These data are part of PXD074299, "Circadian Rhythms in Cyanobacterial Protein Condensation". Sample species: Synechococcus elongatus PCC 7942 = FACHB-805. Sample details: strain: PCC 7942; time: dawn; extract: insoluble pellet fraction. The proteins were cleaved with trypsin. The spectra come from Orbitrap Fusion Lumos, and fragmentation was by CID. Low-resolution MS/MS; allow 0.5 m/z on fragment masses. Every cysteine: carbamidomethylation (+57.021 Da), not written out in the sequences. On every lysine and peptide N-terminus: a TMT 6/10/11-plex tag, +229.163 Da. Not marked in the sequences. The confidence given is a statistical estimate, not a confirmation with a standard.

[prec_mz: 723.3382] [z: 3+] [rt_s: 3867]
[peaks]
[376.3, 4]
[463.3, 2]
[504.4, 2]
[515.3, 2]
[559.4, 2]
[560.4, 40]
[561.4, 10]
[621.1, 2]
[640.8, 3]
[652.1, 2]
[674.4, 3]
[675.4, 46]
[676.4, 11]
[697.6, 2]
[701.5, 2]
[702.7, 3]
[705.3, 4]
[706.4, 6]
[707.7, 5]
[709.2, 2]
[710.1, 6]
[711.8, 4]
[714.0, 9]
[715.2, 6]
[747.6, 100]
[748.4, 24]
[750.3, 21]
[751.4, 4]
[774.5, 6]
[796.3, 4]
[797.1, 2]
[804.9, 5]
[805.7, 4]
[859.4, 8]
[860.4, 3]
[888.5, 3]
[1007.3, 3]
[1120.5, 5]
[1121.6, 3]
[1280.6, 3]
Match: CACEPCLCNVDPSK (confidence 0.99)
Chemical formula: C82[13C]8H148N22[15N]2O29S4
Calculated mass: 2166.9936 Da
Precursor error: -0.4 ppm
Intensity explained: 71%
Observed mass: 2166.993 Da
Residues whose order the peaks leave open: C1-E4, P5-C6, N9-V10
Identified fragments: {"b10++": 747.6, "y4": 675.4, "y3": 560.4, "b4": 750.3, "y4 isotope": 676.4, "y3 isotope": 561.4, "y10++": 710.1, "b7": 1120.5, "b11++": 804.9, "b4 isotope": 751.4, "y1": 376.3, "b7 isotope": 1121.6, "b6": 1007.3, "b8++": 640.8, "b8": 1280.6, "y2": 463.3}